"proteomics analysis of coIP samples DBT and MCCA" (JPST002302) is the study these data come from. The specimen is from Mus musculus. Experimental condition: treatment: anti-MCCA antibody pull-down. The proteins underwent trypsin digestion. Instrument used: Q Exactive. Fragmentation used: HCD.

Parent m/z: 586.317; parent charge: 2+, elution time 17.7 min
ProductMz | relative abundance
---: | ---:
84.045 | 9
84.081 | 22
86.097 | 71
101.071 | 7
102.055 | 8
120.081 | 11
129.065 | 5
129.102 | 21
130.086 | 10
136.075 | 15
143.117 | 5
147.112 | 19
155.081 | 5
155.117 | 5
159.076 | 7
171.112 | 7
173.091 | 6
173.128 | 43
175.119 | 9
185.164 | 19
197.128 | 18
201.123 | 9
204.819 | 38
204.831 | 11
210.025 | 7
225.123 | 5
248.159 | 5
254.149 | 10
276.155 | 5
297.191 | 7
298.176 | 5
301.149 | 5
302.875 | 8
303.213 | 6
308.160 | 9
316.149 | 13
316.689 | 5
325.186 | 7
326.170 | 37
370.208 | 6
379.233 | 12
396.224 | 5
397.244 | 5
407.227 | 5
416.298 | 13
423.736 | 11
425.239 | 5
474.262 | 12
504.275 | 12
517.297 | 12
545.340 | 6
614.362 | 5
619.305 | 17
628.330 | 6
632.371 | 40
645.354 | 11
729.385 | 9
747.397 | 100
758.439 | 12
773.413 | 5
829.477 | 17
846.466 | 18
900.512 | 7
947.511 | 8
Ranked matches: {"[-17.0265]-QITVDSELRK": "99%"}
Mods: cyclisation to pyroglutamate on the N-terminus; Formula: C50H86N14O18; Calculated mass: 1170.6245 Da; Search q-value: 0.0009; Protein match: Dystrophin (Dmd, P11531); Taxon: Mus musculus; Observed mass: 1170.619 Da
Explained peaks: 84.05 -> a1, 84.08 -> imm. K-NH3, 86.10 -> imm. L/I, 101.07 -> imm. Q, 102.06 -> imm. E, 129.10 -> y1-H2O, 130.09 -> y1-NH3, 147.11 -> y1, 173.13 -> internal-TV-CO, 197.13 -> a2, 201.12 -> internal-TV, 225.12 -> b2, 298.18 -> a3, 303.21 -> y2, 308.16 -> b3-H2O, 316.15 -> internal-TVD, 316.69 -> y5++, 326.17 -> b3, 397.24 -> a4, 407.23 -> b4-H2O, 416.30 -> y3, 423.74 -> y7++, 425.24 -> b4, 474.26 -> y8++, 545.34 -> y4, 614.36 -> y5-H2O, 632.37 -> y5, 729.39 -> y6-H2O, 747.40 -> y6, 846.47 -> y7, 947.51 -> y8